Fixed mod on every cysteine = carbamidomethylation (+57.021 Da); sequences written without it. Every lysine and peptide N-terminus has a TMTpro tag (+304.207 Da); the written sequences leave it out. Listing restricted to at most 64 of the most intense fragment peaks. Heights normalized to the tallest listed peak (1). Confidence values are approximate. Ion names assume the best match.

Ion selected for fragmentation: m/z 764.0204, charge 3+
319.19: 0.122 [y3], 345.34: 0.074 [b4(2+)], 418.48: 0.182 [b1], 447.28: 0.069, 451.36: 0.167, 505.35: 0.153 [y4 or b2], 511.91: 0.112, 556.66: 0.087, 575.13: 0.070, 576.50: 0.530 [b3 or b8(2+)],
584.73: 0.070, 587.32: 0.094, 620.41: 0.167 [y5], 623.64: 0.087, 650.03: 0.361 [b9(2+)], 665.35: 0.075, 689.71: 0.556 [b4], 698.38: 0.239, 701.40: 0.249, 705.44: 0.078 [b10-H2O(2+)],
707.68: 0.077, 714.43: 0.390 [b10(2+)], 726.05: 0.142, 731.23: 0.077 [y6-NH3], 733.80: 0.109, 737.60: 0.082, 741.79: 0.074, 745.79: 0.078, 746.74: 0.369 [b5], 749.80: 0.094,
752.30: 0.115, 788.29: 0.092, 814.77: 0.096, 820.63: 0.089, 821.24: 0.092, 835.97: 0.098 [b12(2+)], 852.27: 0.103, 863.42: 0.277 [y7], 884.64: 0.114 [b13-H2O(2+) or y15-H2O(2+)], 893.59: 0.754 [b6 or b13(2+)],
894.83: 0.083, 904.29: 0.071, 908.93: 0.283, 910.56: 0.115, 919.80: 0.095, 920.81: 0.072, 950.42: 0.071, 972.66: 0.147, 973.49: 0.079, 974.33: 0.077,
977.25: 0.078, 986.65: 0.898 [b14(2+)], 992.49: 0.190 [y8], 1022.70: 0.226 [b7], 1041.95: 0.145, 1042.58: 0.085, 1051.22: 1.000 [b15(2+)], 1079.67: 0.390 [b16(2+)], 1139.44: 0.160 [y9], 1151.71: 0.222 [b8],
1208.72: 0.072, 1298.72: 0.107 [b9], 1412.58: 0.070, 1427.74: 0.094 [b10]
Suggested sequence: LSAIGFEEFEDQDWEGN (confident)
Mods: only the fixed ones | Chemical formula: C96[13C]7H145N21[15N]2O36 | Calculated monoisotopic mass: 2289.0398 Da | Explained intensity: 65% | Backbone bonds with an ion: 11 of 16 | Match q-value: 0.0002 | From protein: Interphotoreceptor matrix proteoglycan 1 (Impg1, Q8R1W8) | Protein positions: 782-798 | Taxon: Mus musculus | Neutral mass: 2289.039 Da | Residues the ladder does not order: S2-I4, F6-E7, D11-Q12, D13-W14

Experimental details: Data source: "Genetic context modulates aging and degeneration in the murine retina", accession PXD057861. Sample source (organism): Mus musculus. The sample: material: retina; mixed conditions: nine mouse strains at 4, 12 and 18 months, both sexes, plus pooled carrier channel. Proteins were proteolysed with trypsin. Spectra from Orbitrap Eclipse, fragmentation method CID. The fragment scans are low resolution (about ±0.5 m/z).